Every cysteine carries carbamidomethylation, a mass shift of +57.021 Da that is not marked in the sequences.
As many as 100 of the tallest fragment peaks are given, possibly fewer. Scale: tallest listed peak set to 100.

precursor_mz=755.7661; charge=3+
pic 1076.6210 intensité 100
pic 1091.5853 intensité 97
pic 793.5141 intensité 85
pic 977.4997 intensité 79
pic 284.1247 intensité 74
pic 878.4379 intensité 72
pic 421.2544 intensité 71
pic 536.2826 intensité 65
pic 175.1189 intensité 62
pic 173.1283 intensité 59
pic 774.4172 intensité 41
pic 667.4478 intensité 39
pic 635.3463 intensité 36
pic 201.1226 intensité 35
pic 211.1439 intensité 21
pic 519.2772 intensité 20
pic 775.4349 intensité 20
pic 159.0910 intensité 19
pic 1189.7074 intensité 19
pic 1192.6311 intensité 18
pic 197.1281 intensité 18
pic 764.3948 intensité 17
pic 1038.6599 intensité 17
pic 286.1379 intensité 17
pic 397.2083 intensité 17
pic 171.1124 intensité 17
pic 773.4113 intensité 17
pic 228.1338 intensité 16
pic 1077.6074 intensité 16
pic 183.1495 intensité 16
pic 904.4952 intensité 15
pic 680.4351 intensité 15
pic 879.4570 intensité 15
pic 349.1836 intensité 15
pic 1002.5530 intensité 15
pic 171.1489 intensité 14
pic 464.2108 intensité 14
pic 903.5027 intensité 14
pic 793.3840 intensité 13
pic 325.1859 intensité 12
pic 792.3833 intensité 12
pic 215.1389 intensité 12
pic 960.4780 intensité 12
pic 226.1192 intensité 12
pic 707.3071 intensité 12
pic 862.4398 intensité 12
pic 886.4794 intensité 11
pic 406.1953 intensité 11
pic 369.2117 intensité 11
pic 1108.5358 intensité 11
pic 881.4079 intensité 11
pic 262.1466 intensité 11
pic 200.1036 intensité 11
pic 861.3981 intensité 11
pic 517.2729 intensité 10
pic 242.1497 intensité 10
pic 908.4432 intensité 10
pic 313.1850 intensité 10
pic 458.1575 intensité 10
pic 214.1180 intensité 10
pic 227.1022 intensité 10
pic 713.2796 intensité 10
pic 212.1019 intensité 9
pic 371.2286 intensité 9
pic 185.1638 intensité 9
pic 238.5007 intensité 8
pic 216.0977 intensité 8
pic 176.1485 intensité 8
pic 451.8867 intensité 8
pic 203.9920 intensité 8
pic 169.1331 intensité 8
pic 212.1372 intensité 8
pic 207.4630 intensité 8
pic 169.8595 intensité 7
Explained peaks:
ion	m/z
y1	175.1189
y3	421.2544
y4	536.2826
y5	635.3463
y6	764.3948
y7	878.4379
y8	977.4997
b3	371.2286
b6	680.4351
b7	793.5141
b10	1076.6210
b11	1189.7074
y7-NH3	861.3981
y8-NH3	960.4780
int(PGE)	284.1247
int(VVN)	313.1850
int(LPGE)	397.2083
Best candidate: KLEPVLLPGEIVVNEVN[Deamidated]FVR [very strong]
Modifications: deamidation on N17
Formula: C105H173N25O30
Theoretical neutral mass: 2264.2780 Da
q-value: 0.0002
Protein: Myotubularin-related protein 10 (Mtmr10, Q7TPM9)
Location: 33-52
Organism: Mus musculus
Order not shown by the fragments: K1-E3, P4-L6, P8-E10, F18-V19

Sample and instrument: Sample from Mus musculus. The proteins were cleaved with trypsin. Data acquired on Q Exactive Plus.